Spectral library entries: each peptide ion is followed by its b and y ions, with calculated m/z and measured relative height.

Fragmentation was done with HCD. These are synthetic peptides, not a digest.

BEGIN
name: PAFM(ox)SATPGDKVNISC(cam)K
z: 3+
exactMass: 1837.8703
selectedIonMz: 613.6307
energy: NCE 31
147.113(25) (y1+)
169.097(80) (b2+)
307.143(27) (y2+)
316.166(23) (b3+)
394.175(31) (y3+)
424.737(12) (y7++)
463.201(20) (b4+)
482.250(8) (y8++)
507.260(12) (y4+)
510.761(5) (y9++)
550.233(13) (b5+)
559.287(100) (y10++)
609.811(33) (y11++)
621.302(45) (y5+)
666.816(7) (b13++)
688.846(47) (y13++)
720.371(37) (y6+)
722.318(25) (b7+)
762.363(34) (y14++)
835.897(42) (y15++)
848.466(7) (y7+)
871.416(30) (y16++)
991.419(9) (b10+)
1117.567(52) (y10+)
1218.615(9) (y11+)
END

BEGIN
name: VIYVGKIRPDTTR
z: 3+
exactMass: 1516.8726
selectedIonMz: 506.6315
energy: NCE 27
175.119(1) (y1+)
213.160(13) (b2+)
373.201(1) (y6++)
376.223(3) (b3+)
377.214(3) (y3+)
429.743(1) (y7++)
465.300(1) (b8++)
475.292(1) (b4+)
493.791(1) (y8++)
522.301(19) (y9++)
571.340(1) (b10++)
571.836(19) (y10++)
589.294(1) (y5+)
653.367(100) (y11++)
672.388(1) (b12++)
709.909(9) (y12++)
END

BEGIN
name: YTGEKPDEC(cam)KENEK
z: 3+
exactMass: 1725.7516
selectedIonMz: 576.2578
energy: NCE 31
147.113(4) (y1+)
265.118(17) (b2+)
276.155(1) (y2+)
322.140(1) (b3+)
324.172(1) (y5++)
390.198(4) (y3+)
404.187(11) (y6++)
451.182(2) (b4+)
460.703(1) (b8++)
468.708(5) (y7++)
519.241(5) (y4+)
526.222(1) (y8++)
574.748(11) (y9++)
579.277(1) (b5+)
604.766(1) (b10++)
638.796(17) (y10++)
647.336(3) (y5+)
669.288(1) (b11++)
703.317(3) (y11++)
726.309(1) (b12++)
731.828(100) (y12++)
782.351(68) (y13++)
790.830(2) (b13++)
791.357(6) (b7+)
807.367(3) (y6+)
920.400(3) (b8+)
936.409(3) (y7+)
1080.430(1) (b9+)
1148.489(22) (y9+)
1276.584(1) (y10+)
END

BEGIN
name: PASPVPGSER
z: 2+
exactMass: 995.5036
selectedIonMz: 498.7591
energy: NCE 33
169.097(67) (b2+)
175.119(22) (y1+)
256.129(53) (b3+)
273.138(12) (y5++)
322.672(3) (y6++)
353.182(3) (b4+)
371.198(6) (y7++)
414.714(9) (y8++)
448.215(6) (y4+)
452.250(6) (b5+)
545.268(100) (y5+)
644.336(13) (y6+)
741.389(92) (y7+)
828.421(60) (y8+)
899.458(34) (y9+)
END

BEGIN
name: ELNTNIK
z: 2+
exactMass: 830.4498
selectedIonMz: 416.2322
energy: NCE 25
147.113(56) (y1+)
243.134(11) (b2+)
260.197(28) (y2+)
295.169(9) (y5++)
351.711(9) (y6++)
374.240(32) (y3+)
475.287(72) (y4+)
589.330(100) (y5+)
END